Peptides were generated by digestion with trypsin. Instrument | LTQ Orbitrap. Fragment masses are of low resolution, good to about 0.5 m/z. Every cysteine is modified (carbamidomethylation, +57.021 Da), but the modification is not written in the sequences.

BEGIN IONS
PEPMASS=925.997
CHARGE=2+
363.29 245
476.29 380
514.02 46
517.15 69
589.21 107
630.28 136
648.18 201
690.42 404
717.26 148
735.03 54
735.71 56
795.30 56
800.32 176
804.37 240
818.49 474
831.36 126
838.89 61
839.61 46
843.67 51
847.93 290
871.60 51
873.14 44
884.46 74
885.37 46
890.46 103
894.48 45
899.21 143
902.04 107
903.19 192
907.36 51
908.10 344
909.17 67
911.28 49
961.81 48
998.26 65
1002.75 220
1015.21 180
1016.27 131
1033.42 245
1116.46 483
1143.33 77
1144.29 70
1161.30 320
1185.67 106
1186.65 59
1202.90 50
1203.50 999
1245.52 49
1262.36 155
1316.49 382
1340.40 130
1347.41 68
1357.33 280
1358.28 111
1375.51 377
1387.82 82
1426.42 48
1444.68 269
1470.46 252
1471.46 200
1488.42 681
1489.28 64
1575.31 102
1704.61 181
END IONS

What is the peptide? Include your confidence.
GVSYGALSNAIQTILSEK
Confidence in the match: 99%
Also possible: none close

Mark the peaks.
1203.50 (y11), 1488.42 (b15), 1116.46 (y10), 818.49 (y7), 690.42 (y6), 1316.49 (y12), 476.29 (y4), 1375.51 (b14), 1161.30 (b12), 847.93 (y16 2+), 1444.68 (y14), 1470.46 (b15-H2O), 363.29 (y3), 1033.42 (b11), 804.37 (y15 2+), 648.18 (b7), 1471.46 (b15-H2O iso1), 903.19 (b10-NH3), 1704.61 (b17), 1015.21 (b11-H2O), 800.32 (y7-H2O), 1262.36 (b13), 717.26 (b8-H2O), 630.28 (b7-H2O), 1016.27 (b11-H2O iso1), 831.36 (b9-H2O), 589.21 (y5), 1387.82 (y13), 1143.33 (b12-H2O), 517.15 (b6-H2O), 1489.28 (b15 iso1), 838.89 (y16-H2O 2+), 795.30 (y15-H2O 2+), 735.03 (b8), 1245.52 (b13-NH3)

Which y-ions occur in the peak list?
y3, y4, y5, y6, y7, y10, y11, y12, y13, y14, y15 and y16.

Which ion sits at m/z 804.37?
Peak m/z 804.37 -> y15 2+: the last 15 residues (YGALSNAIQTILSEK), charge 2+.